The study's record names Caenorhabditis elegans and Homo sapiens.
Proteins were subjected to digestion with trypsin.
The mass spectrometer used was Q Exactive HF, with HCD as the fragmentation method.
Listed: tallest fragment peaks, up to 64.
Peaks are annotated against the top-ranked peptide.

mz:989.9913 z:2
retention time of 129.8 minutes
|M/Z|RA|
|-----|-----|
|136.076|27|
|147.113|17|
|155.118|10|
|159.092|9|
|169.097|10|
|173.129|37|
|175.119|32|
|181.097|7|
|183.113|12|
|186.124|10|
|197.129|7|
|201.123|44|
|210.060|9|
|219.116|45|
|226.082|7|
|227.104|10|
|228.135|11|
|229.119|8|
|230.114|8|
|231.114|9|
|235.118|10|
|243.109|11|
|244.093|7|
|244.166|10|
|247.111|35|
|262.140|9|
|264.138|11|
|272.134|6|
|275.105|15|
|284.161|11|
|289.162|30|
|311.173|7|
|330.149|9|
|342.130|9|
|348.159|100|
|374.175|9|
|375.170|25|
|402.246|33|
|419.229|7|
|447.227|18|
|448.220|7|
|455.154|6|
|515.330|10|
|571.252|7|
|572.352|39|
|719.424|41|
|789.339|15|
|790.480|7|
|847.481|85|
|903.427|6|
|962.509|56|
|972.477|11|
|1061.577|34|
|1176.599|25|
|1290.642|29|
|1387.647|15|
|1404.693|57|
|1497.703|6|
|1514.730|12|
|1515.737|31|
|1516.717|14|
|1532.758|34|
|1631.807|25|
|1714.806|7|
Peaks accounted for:
348.159  b3
847.481  y8
1404.693  y13
962.509  y9
219.116  internal VM[+15.9949]-CO
201.123  b2
719.424  y6
572.352  y5
173.129  a2
247.111  internal VM[+15.9949]
1061.577  y10
1532.758  y14
402.246  y3
175.119  y1
289.162  y2
1290.642  y12
1176.599  y11
375.170  internal M[+15.9949]VQ
1631.807  y15
447.227  b4
1387.647  y13-NH3
183.113  b2-H2O
1514.730  y14-H2O
243.109  internal QN
284.161  b3-CH4SO
228.135  internal VQ
515.330  y4
330.149  b3-H2O
244.093  internal DGA
419.229  a4
272.134  y2-NH3
Possible identities:
1. TVM[+15.9949]VQNNDVDGAFGLLNR: secure
Modifications: oxidation on M3 | Molecular formula: C83H135N25O29S | Mass error: +5.2 ppm | Backbone bonds with an ion: 15 of 17 | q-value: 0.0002 | Protein's organism: Caenorhabditis elegans | Residues whose order the peaks leave open: T1-V2, G11-A12